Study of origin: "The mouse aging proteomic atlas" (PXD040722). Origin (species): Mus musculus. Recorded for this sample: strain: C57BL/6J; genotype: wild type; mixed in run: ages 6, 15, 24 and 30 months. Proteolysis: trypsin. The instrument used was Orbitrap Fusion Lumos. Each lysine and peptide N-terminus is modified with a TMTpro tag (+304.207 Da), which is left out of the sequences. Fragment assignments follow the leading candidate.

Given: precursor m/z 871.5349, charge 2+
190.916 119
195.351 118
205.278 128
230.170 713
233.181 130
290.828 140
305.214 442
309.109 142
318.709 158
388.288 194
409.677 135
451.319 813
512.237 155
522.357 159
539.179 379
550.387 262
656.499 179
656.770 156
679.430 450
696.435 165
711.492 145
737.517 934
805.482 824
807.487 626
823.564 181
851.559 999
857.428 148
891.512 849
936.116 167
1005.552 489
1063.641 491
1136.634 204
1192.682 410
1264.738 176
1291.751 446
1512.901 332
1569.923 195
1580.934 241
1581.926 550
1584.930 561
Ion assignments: b2 851.56; b1 737.52; y5 891.51; y1 451.32; b4 1063.64; y6 1005.55; y3 679.43; b6 1291.75; tag ion 305.21; b5 1192.68; y2 550.39; a2 823.56
Best hit: KNPDEVK
Confidence in the match: 0.95
Modifications: only the fixed ones; Calculated mass: 1741.0556 Da; Precursor mass error: -0.2 ppm; Cleavages seen: 5 of 6; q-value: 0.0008; Protein match: Parvalbumin alpha (Pvalb, P32848); Location: 39-45; Taxon: Mus musculus; Measured neutral mass: 1741.055 Da